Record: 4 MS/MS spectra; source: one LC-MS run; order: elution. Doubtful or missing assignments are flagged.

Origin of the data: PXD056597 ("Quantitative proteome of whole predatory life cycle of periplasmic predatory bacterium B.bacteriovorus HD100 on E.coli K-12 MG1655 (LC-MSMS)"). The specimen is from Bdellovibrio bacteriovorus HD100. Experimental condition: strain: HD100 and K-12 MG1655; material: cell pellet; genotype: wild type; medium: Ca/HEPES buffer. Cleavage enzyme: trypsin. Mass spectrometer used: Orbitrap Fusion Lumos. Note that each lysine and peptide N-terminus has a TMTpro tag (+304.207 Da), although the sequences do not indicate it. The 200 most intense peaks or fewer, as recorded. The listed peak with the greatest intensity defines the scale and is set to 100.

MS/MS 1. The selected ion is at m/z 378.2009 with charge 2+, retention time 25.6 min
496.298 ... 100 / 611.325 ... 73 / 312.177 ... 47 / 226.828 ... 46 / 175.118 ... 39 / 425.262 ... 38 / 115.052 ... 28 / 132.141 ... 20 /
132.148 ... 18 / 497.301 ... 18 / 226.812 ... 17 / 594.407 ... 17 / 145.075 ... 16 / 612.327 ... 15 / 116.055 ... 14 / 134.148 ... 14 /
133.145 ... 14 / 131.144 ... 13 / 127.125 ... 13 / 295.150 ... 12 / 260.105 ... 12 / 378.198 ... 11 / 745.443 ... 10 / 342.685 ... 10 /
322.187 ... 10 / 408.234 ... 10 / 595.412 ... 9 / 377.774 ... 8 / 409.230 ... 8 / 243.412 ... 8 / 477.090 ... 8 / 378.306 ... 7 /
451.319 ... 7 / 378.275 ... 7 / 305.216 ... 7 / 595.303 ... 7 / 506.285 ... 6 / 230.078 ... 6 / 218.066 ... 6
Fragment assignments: nothing assigned
Top hit: unassigned

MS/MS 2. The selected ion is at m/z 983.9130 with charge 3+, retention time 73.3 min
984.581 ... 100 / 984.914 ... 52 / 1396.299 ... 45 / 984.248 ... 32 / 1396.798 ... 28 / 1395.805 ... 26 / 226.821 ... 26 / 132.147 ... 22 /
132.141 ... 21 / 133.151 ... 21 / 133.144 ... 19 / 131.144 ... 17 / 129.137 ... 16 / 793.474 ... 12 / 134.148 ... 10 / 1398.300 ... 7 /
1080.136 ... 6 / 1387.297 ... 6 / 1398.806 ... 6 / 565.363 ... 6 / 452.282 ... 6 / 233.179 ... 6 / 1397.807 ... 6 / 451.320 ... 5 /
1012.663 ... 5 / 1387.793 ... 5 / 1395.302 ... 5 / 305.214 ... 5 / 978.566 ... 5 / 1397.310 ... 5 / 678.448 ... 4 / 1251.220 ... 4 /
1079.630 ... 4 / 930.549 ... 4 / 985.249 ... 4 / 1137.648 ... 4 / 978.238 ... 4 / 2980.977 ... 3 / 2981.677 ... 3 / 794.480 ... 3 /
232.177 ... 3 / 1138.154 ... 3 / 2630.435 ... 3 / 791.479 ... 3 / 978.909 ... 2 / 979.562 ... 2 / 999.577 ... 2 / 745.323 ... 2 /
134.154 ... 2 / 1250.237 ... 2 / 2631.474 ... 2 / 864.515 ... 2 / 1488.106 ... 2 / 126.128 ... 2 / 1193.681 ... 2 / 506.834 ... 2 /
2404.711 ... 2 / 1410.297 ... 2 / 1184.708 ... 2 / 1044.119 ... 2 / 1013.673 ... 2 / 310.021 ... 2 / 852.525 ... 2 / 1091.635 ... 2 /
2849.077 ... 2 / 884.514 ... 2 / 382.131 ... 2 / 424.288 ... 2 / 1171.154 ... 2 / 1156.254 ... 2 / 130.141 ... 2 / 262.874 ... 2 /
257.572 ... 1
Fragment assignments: nothing assigned
Top hit: unidentified

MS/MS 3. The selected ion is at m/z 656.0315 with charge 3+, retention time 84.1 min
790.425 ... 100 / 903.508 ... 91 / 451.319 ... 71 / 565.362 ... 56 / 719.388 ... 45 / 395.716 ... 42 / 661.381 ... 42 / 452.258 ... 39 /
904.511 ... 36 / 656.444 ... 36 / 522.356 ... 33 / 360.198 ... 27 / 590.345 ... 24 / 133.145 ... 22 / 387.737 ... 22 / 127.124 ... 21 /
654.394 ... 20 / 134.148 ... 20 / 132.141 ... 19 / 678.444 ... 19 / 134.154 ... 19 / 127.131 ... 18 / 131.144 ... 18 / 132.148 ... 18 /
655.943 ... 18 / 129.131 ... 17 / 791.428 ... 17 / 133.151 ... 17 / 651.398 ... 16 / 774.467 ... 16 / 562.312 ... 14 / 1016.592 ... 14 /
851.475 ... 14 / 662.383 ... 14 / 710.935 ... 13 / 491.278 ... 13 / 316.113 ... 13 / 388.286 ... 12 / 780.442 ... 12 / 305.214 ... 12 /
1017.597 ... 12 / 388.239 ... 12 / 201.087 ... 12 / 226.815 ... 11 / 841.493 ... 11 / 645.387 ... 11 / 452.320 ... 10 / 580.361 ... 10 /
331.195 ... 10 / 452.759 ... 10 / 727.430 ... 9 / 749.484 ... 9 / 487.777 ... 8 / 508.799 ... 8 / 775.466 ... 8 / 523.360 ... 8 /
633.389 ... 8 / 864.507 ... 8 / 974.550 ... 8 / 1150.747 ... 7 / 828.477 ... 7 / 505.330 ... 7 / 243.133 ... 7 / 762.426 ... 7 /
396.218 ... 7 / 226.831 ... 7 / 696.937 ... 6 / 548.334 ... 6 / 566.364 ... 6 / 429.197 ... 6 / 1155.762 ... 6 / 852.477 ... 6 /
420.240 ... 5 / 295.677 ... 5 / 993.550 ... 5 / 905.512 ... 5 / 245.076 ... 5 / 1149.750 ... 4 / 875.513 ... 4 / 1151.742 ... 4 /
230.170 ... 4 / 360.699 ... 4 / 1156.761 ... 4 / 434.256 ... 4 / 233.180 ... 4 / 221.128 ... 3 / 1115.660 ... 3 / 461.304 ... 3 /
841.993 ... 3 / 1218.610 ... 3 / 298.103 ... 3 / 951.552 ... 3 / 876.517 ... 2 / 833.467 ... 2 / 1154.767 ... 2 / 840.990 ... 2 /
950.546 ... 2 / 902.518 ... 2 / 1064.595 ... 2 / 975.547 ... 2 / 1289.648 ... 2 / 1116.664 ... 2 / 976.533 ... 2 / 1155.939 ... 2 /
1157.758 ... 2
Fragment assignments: nothing assigned
Top hit: unassigned
A peptide near this m/z would explain some peaks: EQVLEIVAEEAK (3+, m/z 656.05): y1 451.319, y2 522.356, b2 562.312, y3 651.398, b3 661.381, b4 774.467, y4 780.442, y5 851.475, b5 903.508, y6 950.546, b6 1016.592, b7 1115.660

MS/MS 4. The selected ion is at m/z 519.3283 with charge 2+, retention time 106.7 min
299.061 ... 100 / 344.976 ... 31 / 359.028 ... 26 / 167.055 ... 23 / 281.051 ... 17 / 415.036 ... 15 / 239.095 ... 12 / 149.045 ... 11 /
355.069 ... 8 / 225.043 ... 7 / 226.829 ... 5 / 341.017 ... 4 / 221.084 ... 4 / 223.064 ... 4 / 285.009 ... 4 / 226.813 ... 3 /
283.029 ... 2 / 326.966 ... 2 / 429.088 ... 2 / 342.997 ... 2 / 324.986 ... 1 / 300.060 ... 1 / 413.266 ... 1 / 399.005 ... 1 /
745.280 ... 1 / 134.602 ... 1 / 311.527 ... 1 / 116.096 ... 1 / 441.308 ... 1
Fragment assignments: nothing assigned
Top hit: unassigned